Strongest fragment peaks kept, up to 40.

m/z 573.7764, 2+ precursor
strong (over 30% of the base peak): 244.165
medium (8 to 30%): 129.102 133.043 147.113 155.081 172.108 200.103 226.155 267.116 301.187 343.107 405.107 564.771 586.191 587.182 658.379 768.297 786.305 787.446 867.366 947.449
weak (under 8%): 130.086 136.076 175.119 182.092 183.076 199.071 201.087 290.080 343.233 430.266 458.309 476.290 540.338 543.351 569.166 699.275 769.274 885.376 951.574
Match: QAC(cam)EDLSVPK
Confidence in the match: 0.99
Modified residues: carbamidomethylation on C3; Formula: C47H79N13O18S; Calculated monoisotopic mass: 1145.5387 Da; Intensity explained: 75%; Bonds covered: 7 of 9; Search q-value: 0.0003; From protein: WxcM-like protein,NAD dependent epimerase/dehydratase family protein (Ferpe_0105, H9U9S4); Organism: Fervidobacterium pennivorans; Neutral mass: 1145.538 Da; Order taken from the database: Q1-A2, C3-E4
Interpreted peaks:
147.113,y1
244.165,y2
343.233,y3
430.266,y4
543.351,y5
658.379,y6
947.449,y8
200.103,b2
129.102,y1-18
130.086,y1-17
226.155,y2-18
182.092,b2-18
183.076,b2-17
343.107,b3-17
586.191,b5-18
587.182,b5-17
699.275,b6-18
786.305,b7-18
885.376,b8-18
172.108,a2
564.771,parent-18^2
290.080,int(C(cam)E)
405.107,int(C(cam)ED)
133.043,immonium C(cam)

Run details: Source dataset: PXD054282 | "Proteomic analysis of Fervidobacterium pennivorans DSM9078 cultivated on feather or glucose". Species sampled: Fervidobacterium pennivorans DSM 9078. Conditions of this sample: strain: DSM 9078; genome: CP003260. Cleavage enzyme: trypsin. Spectra from Orbitrap Exploris 480.